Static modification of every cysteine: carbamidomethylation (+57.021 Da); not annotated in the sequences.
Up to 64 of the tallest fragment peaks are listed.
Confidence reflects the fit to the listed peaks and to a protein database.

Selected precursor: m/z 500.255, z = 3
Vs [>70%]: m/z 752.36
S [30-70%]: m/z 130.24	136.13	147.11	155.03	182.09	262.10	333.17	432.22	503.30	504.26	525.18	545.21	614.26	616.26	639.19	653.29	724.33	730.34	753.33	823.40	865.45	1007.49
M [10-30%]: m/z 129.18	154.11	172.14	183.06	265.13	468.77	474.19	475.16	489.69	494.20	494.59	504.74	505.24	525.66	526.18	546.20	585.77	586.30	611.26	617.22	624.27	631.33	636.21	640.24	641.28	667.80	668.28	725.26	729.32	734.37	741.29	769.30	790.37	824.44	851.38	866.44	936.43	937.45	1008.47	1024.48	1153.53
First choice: no reliable match
Precursor neutral mass: 1497.743 Da

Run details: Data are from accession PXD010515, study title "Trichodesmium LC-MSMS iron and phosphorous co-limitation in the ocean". This one is from Trichodesmium erythraeum IMS101. Conditions of this sample: strain: IMS101. Protein cleavage by trypsin. Data acquired on Orbitrap Fusion. Fragment masses are of low resolution, good to about 0.5 m/z.